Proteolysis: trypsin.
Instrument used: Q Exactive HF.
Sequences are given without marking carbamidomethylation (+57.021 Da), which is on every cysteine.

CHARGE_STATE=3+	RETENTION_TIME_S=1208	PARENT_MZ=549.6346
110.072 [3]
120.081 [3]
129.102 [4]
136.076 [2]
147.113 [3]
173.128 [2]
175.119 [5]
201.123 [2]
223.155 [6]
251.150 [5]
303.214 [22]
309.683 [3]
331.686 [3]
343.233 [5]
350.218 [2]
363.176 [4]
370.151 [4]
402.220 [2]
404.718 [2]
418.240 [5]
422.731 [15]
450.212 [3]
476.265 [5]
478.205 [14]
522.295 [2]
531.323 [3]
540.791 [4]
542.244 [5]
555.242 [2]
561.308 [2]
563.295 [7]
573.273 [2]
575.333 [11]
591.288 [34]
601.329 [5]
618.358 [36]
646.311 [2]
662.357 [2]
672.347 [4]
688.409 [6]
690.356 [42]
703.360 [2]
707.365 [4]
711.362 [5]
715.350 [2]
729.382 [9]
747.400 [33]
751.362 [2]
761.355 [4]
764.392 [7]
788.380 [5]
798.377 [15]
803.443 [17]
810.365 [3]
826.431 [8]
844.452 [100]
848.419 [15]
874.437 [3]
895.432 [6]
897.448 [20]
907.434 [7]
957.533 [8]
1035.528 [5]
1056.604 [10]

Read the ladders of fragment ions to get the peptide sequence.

For the precursor at m/z 549.6346 in charge state 3+, the neutral mass is 1645.882 Da.

y ladder (C-terminus first), start = water + proton (19.018):
y1 175.119: +156.101 = R
y2 303.214: +128.095 = K
y3 418.240: +115.026 = D
y4 531.323: +113.083 = L/I
y5 618.358: +87.035 = S
y6 747.400: +129.042 = E
y7 844.452: +97.052 = P
y8 957.533: +113.081 = L/I
y9 1056.604: +99.071 = V
Last y ion to MH+: 590.29 = an unresolved gap

b ions: N-terminus first, starting mass one proton (1.007):
b ion 478.205: +477.198 = an unresolved gap
b ion 591.288: +113.083 = L/I
b ion 690.356: +99.068 = V
b ion 803.443: +113.087 = L/I

The steps fix <gap 477.198>LVLPESLDKR, where a mass stands for residues that they leave open. Leu and Ile weigh the same, so both are written L.

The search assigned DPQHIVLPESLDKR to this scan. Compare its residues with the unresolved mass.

Gap 477.198 -> DPQH (477.197)
Its calculated mass is 1645.879 Da, and the precursor gives 1645.882.

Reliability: very high
Fragment matches:
844.452 → y7
690.356 → b6
618.358 → y5
591.288 → b5
747.400 → y6
303.214 → y2
803.443 → b7
422.731 → y7++
478.205 → b4
575.333 → int. PQHIV
1056.604 → y9
729.382 → y6-H2O
957.533 → y8
563.295 → a5
688.409 → int. PQHIVL
223.155 → int. HI-CO
175.119 → y1
251.150 → int. HI
418.240 → y3
601.329 → y5-NH3
542.244 → int. PESLD
672.347 → b6-H2O
363.176 → int. PQH
110.072 → imm. H
450.212 → a4
531.323 → y4
309.683 → y5++
402.220 → b7++
662.357 → a6
173.128 → int. SL-CO
350.218 → int. HIV
573.273 → b5-H2O
201.123 → int. SL